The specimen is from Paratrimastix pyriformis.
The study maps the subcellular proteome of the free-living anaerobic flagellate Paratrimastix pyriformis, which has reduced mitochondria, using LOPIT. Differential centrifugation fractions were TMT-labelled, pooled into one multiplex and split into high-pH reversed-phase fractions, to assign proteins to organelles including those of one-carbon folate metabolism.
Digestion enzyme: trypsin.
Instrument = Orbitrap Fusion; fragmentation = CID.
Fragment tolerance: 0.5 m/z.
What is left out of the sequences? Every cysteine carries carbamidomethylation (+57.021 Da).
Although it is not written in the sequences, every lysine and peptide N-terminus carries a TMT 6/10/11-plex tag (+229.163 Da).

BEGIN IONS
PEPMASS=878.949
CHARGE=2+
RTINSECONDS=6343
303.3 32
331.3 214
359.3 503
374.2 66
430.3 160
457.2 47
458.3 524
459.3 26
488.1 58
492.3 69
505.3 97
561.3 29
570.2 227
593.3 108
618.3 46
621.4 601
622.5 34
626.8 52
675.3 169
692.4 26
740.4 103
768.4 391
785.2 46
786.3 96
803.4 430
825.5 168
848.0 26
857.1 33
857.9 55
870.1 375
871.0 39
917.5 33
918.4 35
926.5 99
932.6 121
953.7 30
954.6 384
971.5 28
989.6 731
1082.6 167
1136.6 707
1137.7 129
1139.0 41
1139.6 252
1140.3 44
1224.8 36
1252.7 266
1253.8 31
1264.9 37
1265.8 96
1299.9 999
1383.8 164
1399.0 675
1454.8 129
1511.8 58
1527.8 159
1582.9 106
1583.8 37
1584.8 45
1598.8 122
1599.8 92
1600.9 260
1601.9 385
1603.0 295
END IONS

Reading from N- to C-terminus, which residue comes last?
Arginine, written R.

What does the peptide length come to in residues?
14 amino acid residues.

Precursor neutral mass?
The value is 1755.883 Da, the product of (m/z − 1.00728) and 2.

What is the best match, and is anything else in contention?
EVYFGEQGIMAGAR
Estimated confidence: firm

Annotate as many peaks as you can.
y3 at 303.3 | y4 at 374.2 | y5 at 505.3 | y6 at 618.3 | y7 at 675.3 | y8 at 803.4 | y9 at 932.6 | y10 at 989.6 | y11 at 1136.6 | y12 at 1299.9 | y13 at 1399.0 | b1 at 359.3 | b2 at 458.3 | b3 at 621.4 | b4 at 768.4 | b5 at 825.5 | b6 at 954.6 | b7 at 1082.6 | b8 at 1139.6 | b9 at 1252.7 | b10 at 1383.8 | b11 at 1454.8 | b12 at 1511.8 | b13 at 1582.9 | y10-H2O at 971.5 | a1 at 331.3 | a2 at 430.3 | a3 at 593.3 | a4 at 740.4 | a6 at 926.5 | precursor-H2O 2+ at 870.1 | b2 13C at 459.3 | b3 13C at 622.5 | y11 13C at 1137.7 | b9 13C at 1253.8 | b13 13C at 1583.8

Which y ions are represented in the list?
y3, y4, y5, y6, y7, y8, y9, y10, y11, y12 and y13.